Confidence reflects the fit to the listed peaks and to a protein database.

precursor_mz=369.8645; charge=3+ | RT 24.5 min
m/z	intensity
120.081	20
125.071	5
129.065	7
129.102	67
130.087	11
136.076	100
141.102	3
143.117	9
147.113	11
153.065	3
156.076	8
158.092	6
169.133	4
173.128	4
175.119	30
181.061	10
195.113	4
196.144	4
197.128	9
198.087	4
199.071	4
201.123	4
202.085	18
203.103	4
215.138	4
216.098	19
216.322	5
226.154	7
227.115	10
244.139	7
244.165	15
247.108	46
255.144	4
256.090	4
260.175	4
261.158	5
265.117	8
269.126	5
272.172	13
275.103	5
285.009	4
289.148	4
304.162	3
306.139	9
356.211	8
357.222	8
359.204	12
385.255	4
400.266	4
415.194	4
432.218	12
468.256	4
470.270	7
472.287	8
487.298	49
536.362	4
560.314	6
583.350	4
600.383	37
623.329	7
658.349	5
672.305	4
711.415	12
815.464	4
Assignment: EYSQISRPK
Chance of being right: 99%
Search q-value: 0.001; Measured neutral mass: 1106.572 Da
Fragment annotation:
129.102 → y1-H2O
130.087 → y1-NH3
136.076 → imm(Y)
147.113 → y1
226.154 → y2-H2O
244.165 → y2
265.117 → a2
275.103 → b2-H2O
356.211 → y6-NH3^2
357.222 → internal ISR
400.266 → y3
470.270 → y4-NH3
487.298 → y4
583.350 → y5-NH3
600.383 → y5
711.415 → y6-NH3

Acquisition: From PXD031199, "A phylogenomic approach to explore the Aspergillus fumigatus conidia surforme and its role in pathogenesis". Experimental condition: material: conidial surface peptides (trypsin shaving); medium: potato dextrose agar. Enzymatic digestion was performed using trypsin. Acquired on Q Exactive HF.